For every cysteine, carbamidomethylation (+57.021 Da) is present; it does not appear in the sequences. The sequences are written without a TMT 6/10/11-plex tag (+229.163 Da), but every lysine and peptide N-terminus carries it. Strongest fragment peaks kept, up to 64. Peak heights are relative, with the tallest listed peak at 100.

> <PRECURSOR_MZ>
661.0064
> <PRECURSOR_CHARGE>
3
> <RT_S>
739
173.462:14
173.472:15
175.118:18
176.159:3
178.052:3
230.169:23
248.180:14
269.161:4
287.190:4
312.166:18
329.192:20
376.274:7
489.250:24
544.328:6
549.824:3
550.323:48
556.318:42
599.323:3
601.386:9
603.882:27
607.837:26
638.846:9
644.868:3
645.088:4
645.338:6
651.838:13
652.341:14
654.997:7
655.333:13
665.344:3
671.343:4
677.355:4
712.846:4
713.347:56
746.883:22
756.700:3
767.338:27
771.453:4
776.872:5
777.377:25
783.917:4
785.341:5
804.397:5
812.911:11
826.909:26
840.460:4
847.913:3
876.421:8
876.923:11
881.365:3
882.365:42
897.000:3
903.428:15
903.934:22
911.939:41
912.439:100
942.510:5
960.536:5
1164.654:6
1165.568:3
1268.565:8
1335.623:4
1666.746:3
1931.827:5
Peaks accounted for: {"y1": 175.118, "tag ion": 230.169, "b1": 287.190, "y3-NH3": 312.166, "y3": 329.192, "b3": 489.250, "internal-DAK": 544.328, "y8 2+": 550.323, "y5": 556.318, "y9-NH3 2+": 599.323, "y9 2+": 607.837, "parent-H2O 3+": 654.997, "parent-NH3 3+": 655.333, "y10 2+": 665.344, "y6": 671.343, "b9 2+": 713.347, "y11 2+": 746.883, "b5": 767.338, "b10 2+": 777.377, "y12 2+": 804.397, "b11 2+": 826.909, "y13 2+": 847.913, "b6": 882.365}
Candidate peptides:
1. GSDYDDAKDQVPGR (near certain, 99%)
Calculated mass: 1979.9954 Da
Mass error: +1.0 ppm
Stretches of unproven order: A7-K8, P12-G13

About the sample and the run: Sample source (organism): Thermochaetoides thermophila. Cleavage enzyme: trypsin. Peptides were fragmented with HCD and the spectra were recorded on Q Exactive Plus.